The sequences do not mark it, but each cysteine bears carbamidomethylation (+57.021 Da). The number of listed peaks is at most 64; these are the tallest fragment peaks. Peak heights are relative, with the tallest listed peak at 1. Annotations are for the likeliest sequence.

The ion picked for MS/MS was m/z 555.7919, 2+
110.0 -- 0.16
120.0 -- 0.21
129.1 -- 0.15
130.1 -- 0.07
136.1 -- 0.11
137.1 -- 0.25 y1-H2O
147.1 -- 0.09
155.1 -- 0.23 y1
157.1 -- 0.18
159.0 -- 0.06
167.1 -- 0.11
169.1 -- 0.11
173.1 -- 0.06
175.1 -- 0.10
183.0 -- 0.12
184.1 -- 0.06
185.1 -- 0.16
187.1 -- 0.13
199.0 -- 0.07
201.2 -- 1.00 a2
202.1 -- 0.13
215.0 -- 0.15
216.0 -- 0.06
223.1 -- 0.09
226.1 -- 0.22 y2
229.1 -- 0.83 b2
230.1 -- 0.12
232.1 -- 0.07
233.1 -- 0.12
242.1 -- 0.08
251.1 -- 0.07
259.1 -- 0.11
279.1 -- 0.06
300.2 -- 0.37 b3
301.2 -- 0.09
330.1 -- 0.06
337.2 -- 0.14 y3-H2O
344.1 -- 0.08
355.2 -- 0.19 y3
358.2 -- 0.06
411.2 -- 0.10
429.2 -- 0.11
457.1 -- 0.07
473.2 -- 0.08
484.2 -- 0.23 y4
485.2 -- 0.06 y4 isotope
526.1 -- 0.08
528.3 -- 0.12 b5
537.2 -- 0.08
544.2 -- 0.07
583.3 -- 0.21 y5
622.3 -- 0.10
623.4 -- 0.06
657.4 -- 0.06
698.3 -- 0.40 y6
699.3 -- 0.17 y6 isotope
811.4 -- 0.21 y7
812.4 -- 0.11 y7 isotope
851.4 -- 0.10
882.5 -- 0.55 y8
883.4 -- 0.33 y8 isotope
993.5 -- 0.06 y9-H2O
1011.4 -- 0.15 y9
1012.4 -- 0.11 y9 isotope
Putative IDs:
  VEAIDVEEAK[+8.0142] - confident, 99%
Mods: a heavy SILAC label on K10
Molecular formula: C41[13C]6H79N9[15N]2O19
Cleavages seen: 9 of 9
Taxon: Homo sapiens
Neutral mass: 1109.569 Da
Residues whose order the peaks leave open: none

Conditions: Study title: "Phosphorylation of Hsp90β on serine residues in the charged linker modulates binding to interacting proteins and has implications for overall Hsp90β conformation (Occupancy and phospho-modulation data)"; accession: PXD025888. The sample material stems from Homo sapiens. Spectrometer: Orbitrap Fusion. Fragments were measured at unit resolution, so match them within 0.5 m/z.